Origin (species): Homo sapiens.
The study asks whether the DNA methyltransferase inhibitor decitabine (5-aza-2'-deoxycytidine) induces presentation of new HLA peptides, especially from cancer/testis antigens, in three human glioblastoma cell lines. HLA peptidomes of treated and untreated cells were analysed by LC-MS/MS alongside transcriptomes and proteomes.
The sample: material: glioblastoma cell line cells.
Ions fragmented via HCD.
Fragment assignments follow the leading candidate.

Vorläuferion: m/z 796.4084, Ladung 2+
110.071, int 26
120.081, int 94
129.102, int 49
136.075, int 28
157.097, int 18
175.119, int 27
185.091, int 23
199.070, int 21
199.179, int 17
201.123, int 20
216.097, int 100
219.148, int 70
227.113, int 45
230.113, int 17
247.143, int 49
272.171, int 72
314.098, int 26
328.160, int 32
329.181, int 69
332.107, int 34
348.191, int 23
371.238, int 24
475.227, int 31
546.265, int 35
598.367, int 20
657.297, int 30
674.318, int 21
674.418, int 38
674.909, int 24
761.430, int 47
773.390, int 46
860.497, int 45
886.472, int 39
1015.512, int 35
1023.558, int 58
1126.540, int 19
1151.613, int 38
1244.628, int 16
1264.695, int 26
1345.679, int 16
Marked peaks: 227.113: y2 | 328.160: y3 | 475.227: y4 | 546.265: y5 | 674.318: y6 | 773.390: y7 | 886.472: y8 | 1015.512: y9 | 1244.628: y11 | 1345.679: y12 | 247.143: b2 | 348.191: b3 | 657.297: y6-NH3 | 1126.540: y10-NH3 | 219.148: a2 | 230.113: internal TQ | 110.071: Imm-H | 120.081: Imm-F
Peptide candidates:
- VFTTQELVQAFTHA [99%]
Mods: none | Calculated monoisotopic mass: 1590.8042 Da | Matched intensity: 44% | Cleavages seen: 10 of 13 | Protein's organism: Homo sapiens | Neutral mass: 1590.802 Da | Order not fixed by the main ion series: V1-F2, T4-Q5, H13-A14